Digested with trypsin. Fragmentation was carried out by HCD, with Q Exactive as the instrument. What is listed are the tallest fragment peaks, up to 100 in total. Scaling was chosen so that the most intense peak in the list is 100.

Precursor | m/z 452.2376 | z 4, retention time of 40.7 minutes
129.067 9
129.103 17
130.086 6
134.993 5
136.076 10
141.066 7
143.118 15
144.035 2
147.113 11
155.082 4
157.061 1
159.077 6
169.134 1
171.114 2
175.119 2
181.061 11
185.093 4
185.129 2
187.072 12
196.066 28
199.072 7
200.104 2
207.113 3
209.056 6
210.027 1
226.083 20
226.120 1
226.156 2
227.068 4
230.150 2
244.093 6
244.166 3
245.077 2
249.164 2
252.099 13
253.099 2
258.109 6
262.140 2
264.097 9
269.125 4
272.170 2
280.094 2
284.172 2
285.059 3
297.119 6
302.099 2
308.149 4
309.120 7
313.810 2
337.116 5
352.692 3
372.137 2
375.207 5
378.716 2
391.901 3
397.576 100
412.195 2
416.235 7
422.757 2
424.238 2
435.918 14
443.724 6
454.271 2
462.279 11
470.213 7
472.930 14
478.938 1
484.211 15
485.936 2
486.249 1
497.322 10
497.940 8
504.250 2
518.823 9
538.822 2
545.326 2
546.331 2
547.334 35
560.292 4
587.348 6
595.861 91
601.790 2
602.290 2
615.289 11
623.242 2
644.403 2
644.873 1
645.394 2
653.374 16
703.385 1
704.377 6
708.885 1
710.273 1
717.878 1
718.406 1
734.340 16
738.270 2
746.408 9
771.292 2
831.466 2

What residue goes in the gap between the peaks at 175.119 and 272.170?
The spacing of 97.051 matches proline (P), whose residue mass is 97.053.

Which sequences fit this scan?
ENAGEDPGLARQAPKPR
Posterior probability: 99%

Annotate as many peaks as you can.
175.119 -> y1 +R, 272.170 -> y2 +P, 497.322 -> y4 +PK, 249.164 -> y4++, 462.279 -> y8++, 518.823 -> y9++ +L, 547.334 -> y10++ +G, 595.861 -> y11++ +P, 397.576 -> y11+++, 653.374 -> y12++ +D, 435.918 -> y12+++, 478.938 -> y13+++ +E, 746.408 -> y14++ +G, 497.940 -> y14+++, 244.093 -> b2 +EN, 538.822 -> y10-NH3++, 587.348 -> y11-NH3++, 708.885 -> y13-H2O++, 226.083 -> b2-H2O, 227.068 -> b2-NH3, 297.119 -> b3-H2O, 129.067 -> internal-AG, 143.118 -> internal-GL-CO, 155.082 -> internal-PG, 159.077 -> internal-GE-CO, 171.114 -> internal-GL, 185.129 -> internal-LA, 187.072 -> internal-GE, 200.104 -> internal-QA, 226.156 -> internal-PK, 245.077 -> internal-ED, 258.109 -> internal-AGE, 302.099 -> internal-GED

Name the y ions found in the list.
y1, y2, y4, y8, y9, y10, y11, y12, y13 and y14.

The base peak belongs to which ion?
Peak at m/z 397.576, assigned y11+++: the last 11 residues (PGLARQAPKPR), charge 3+.

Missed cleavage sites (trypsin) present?
The sequence shows 1: after R11.

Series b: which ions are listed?
b2.